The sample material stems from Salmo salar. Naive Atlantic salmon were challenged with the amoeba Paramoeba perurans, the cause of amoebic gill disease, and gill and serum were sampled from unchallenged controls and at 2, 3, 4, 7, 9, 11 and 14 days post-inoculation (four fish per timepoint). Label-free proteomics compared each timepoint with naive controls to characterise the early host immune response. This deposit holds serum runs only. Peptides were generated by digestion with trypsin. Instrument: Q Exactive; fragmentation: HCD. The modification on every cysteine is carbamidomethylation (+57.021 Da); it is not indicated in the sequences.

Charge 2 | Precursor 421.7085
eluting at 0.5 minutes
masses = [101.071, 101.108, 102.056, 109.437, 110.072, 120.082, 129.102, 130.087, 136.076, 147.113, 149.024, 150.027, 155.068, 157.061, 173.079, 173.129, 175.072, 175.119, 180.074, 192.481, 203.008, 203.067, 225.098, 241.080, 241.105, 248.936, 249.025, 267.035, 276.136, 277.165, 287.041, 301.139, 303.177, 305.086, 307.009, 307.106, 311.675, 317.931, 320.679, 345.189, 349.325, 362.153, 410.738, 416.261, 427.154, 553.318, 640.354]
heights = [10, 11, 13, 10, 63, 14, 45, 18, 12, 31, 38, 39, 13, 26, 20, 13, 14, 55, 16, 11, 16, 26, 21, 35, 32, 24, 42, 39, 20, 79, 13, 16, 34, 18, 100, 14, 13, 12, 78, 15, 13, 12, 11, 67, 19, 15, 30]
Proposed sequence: SDSHIQR
ID confidence: 99%
PTMs: none | Monoisotopic mass: 841.4042 Da | Precursor mass error: -2.1 ppm | Bonds covered: 5 of 6 | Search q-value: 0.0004 | Protein match: Inter-alpha-trypsin inhibitor heavy chain H3 isoform X1 (LOC106565161, A0A1S3L906) | Order not fixed by the main ion series: S1-D2
What each peak is:
101.07 → immonium Q
110.07 → immonium H
175.07 → a(2)
175.12 → y(1)
203.07 → b(2)
277.17 → y(4)^2
303.18 → y(2)
311.68 → y(5)-H2O^2
320.68 → y(5)^2
416.26 → y(3)
427.15 → b(4)
553.32 → y(4)
640.35 → y(5)